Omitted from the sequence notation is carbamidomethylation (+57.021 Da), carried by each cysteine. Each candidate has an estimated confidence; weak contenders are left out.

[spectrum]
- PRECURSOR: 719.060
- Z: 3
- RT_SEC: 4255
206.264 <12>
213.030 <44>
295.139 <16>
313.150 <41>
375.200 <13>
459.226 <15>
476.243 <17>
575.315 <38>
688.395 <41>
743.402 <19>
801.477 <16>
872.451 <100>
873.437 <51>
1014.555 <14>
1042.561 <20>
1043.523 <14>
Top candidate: TLRDSGLEVAPSQIIVTNGGK (90%)
Molecular formula: C92H159N27O32 | Calculated mass: 2154.1644 Da | Bonds covered: 8 of 20 | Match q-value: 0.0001
Assigned peaks: 295.139 [internal PSQ-H2O], 313.150 [internal PSQ], 375.200 [y4], 459.226 [y5-NH3], 476.243 [y5], 575.315 [y6], 688.395 [y7], 743.402 [b7], 801.477 [y8], 872.451 [b8], 1014.555 [a10], 1042.561 [b10]

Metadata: Organism of origin: Microbacterium sp. LEw-1055. Shotgun proteomics of the bacterium Microbacterium lemovicicum Viu22 exposed to 10 µM uranyl nitrate versus an untreated control, sampled at 30 min, 4 h and 24 h. Proteins were identified against a database derived from the strain's complete genome. Sample conditions: strain: Viu22. Proteolysis was carried out with trypsin. Measurements were performed with Q Exactive HF as the instrument.